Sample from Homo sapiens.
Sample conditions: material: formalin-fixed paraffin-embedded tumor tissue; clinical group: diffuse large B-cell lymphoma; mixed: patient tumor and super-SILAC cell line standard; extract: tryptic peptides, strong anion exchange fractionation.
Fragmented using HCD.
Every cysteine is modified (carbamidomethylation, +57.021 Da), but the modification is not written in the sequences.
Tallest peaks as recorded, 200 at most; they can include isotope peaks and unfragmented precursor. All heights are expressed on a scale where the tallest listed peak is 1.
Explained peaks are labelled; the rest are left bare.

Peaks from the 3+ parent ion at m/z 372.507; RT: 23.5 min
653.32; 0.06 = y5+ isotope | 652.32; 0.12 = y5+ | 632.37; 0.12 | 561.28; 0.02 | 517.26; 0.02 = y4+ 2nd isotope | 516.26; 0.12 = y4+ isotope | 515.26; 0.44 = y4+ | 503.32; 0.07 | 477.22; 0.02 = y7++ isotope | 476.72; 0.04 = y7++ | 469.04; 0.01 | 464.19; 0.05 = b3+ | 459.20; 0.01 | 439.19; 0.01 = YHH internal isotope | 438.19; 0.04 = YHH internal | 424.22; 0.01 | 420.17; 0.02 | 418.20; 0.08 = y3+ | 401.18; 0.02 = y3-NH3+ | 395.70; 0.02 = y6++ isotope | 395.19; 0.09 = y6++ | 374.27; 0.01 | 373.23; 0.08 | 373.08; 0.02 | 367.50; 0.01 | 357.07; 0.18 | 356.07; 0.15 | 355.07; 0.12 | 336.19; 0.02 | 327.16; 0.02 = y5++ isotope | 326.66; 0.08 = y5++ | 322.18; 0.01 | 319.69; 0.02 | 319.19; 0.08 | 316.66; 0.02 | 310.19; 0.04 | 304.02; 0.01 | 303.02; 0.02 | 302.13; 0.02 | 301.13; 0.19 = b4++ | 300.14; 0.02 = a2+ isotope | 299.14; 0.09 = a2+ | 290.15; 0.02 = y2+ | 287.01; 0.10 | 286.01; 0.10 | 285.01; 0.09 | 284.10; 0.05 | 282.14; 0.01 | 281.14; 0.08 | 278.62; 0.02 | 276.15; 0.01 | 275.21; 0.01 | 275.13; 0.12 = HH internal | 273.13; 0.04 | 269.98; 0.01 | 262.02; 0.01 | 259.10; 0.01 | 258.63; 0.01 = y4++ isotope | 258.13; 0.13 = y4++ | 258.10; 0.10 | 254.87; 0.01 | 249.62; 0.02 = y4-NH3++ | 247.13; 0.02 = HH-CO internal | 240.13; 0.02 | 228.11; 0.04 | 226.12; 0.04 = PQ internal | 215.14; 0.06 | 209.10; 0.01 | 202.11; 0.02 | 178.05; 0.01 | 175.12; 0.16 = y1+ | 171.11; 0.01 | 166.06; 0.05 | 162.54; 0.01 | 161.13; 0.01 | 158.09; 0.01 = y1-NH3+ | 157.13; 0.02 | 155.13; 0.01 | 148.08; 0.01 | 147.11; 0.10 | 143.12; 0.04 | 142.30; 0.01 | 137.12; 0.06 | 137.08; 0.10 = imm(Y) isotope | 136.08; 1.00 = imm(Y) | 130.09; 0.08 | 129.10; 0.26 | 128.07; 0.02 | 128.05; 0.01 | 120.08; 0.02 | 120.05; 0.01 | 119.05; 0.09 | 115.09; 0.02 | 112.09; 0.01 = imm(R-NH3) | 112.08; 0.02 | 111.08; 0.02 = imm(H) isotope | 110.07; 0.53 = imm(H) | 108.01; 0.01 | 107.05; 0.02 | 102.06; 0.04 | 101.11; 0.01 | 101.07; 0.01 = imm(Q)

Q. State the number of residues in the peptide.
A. 8 amino acid residues.

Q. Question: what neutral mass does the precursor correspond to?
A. 1114.499 Da, obtained as 3 × (m/z − 1.00728).

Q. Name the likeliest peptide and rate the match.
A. YYHHPQDR
Confidence in the match: high
Also possible: n/a

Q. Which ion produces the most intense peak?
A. m/z 136.08 is assigned as imm(Y), that is, the immonium ion of tyrosine.

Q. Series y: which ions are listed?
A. y1, y2, y3, y4, y5, y6 and y7.

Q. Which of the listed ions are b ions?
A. b3 and b4.

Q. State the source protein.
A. Heterogeneous nuclear ribonucleoprotein U-like protein 2 (HNRNPUL2, Q1KMD3), residues 726 to 733.